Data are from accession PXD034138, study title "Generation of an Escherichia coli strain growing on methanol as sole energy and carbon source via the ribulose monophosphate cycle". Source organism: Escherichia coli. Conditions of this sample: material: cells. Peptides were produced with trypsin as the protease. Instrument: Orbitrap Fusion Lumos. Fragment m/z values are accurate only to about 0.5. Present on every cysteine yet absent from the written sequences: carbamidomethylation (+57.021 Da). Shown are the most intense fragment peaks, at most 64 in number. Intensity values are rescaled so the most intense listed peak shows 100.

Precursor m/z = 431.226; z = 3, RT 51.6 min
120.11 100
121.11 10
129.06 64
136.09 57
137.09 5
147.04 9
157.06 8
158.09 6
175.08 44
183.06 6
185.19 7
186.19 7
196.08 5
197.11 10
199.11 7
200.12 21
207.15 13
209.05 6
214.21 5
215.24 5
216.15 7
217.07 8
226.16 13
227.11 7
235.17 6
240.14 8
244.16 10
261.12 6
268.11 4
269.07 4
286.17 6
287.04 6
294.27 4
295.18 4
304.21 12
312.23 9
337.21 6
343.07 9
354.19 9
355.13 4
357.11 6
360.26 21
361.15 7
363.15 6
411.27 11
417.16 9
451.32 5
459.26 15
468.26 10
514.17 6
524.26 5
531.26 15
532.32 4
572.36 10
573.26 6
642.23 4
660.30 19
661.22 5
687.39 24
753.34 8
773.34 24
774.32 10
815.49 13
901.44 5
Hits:
- FNEKLENIER 99%
Mods: none
Matched intensity: 37%
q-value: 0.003
Source protein: tRNA uridine 5-carboxymethylaminomethyl modification enzyme MnmG (mnmG, Q8XAY0)
Position in protein: 466-475
Precursor neutral mass: 1290.656 Da
Residues whose order the peaks leave open: F1-E3
Matched peaks: 120.11: imm. F, 175.08: y1, 773.34: y6, 660.30: y5, 531.26: y4, 304.21: y2, 244.16: b2-H2O, 774.32: y6 M+1, 417.16: y3, 157.06: y1-H2O, 209.05: y3 2+, 363.15: a3, 286.17: y2-H2O, 901.44: y7, 451.32: y7 2+, 661.22: y5 M+1, 532.32: y4 M+1